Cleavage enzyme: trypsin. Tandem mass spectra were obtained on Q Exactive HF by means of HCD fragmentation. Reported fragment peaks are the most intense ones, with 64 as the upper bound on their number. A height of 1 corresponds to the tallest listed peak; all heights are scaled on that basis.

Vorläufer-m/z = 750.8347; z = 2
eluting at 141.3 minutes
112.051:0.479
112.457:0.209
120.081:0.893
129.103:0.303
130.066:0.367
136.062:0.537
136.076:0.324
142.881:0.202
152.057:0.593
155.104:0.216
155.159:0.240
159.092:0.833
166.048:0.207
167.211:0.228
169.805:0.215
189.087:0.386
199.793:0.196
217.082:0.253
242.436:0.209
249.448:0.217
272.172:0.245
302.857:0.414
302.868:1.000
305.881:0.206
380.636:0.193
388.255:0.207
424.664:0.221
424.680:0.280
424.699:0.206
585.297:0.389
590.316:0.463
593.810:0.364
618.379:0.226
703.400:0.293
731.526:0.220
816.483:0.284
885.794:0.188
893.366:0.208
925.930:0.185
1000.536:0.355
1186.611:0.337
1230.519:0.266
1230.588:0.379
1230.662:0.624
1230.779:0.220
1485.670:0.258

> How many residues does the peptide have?
12 residues in total.

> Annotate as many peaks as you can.
* 388.255 = y3
* 590.316 = y5
* 703.400 = y6
* 816.483 = y7
* 217.082 = b2
* 129.103 = y1-H2O
* 1000.536 = y9-H3PO4
* 1186.611 = y10-H3PO4
* 593.810 = y10-H3PO4++
* 189.087 = a2
* 159.092 = immonium W

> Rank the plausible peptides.
SEWS[+79.9663]DLLSDLQK 99%

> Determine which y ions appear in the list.
y3, y5, y6 and y7.